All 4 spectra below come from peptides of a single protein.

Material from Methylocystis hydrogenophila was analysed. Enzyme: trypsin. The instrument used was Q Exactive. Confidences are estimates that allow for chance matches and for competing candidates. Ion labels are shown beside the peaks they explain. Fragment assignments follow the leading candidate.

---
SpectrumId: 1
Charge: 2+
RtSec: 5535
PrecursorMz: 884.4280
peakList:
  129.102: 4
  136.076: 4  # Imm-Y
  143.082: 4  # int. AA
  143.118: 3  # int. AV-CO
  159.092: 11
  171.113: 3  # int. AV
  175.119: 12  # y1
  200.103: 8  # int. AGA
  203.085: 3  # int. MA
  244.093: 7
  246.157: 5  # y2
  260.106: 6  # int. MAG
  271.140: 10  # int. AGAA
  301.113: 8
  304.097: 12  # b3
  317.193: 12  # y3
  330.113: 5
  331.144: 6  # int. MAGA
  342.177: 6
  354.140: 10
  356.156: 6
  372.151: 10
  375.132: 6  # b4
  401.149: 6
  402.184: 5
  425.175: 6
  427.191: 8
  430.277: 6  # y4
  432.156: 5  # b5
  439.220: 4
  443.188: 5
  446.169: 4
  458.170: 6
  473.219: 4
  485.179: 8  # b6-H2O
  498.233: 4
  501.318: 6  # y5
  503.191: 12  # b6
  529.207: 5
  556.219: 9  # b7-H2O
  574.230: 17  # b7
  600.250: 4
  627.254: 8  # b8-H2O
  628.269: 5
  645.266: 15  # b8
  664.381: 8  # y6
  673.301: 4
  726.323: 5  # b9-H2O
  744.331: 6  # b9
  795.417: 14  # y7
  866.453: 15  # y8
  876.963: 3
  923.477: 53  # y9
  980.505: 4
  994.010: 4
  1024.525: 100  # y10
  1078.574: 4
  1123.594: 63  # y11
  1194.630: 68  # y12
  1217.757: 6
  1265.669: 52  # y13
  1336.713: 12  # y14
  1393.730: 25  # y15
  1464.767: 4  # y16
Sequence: GDMAGAAAVTGAMYAIAAR, probability 99%

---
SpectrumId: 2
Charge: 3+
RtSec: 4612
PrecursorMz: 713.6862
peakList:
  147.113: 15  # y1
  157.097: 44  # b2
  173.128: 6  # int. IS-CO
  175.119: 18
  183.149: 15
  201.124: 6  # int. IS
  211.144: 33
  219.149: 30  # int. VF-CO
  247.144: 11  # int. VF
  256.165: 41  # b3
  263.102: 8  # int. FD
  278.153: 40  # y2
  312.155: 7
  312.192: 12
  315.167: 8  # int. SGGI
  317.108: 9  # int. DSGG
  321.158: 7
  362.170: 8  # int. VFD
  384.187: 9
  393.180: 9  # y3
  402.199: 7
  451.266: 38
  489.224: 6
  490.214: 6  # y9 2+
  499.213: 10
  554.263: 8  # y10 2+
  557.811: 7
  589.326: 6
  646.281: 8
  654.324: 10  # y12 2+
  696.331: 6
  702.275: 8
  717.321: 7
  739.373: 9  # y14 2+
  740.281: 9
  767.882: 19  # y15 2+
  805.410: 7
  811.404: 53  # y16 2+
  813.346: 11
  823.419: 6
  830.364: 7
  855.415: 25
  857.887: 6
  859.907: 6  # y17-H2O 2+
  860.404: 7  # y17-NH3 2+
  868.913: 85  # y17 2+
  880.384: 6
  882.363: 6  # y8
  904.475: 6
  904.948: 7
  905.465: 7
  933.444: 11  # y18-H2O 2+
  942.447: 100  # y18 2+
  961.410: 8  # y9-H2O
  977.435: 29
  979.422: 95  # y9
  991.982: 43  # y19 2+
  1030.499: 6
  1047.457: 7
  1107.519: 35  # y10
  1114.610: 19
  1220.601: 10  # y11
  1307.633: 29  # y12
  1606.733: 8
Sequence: GVVFDSGGISIKPAASMEDMK, probability 99%

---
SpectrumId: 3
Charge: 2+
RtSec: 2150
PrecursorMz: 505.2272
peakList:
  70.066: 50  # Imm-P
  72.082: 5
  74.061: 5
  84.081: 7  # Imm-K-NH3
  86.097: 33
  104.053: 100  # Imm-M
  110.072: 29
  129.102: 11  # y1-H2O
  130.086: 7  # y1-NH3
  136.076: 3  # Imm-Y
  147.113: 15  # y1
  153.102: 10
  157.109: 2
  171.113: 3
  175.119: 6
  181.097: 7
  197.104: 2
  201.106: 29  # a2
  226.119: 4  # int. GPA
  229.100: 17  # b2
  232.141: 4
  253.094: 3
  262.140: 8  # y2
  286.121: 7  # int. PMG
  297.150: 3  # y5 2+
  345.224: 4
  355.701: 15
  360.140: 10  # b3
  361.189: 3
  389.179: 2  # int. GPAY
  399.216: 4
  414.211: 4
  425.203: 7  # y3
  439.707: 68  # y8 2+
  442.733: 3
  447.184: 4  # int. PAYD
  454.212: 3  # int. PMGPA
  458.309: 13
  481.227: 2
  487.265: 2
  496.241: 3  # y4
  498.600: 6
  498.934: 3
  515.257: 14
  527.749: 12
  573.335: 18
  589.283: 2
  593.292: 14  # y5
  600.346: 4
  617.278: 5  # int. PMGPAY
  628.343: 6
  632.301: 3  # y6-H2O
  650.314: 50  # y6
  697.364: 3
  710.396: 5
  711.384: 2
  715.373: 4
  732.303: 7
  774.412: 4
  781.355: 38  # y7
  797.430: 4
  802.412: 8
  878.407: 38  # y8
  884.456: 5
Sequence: MPMGPAYDK, probability 99%

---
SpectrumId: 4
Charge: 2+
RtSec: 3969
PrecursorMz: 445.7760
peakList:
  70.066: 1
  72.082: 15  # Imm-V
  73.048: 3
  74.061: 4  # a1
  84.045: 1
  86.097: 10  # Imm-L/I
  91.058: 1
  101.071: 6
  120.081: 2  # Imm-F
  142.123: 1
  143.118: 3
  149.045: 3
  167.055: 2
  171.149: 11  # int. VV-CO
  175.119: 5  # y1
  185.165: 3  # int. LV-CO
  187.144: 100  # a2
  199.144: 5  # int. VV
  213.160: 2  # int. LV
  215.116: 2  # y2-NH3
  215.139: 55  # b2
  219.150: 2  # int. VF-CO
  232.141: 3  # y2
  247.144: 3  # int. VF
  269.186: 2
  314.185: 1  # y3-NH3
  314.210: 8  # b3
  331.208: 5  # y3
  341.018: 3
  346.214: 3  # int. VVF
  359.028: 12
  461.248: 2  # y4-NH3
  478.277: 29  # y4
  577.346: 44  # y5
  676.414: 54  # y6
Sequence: TLVVFVGR, probability 99%

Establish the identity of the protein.
Probable cytosol aminopeptidase (pepA, A0ABX6EDY8, Methylocystis rosea).

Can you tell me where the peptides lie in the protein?
TLVVFVGR (30-37), GVVFDSGGISIKPAASMEDMK (283-303), GDMAGAAAVTGAMYAIAAR (304-322), MPMGPAYDK (433-441).

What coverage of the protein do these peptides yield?
In residues: 57 of 516, or 11%.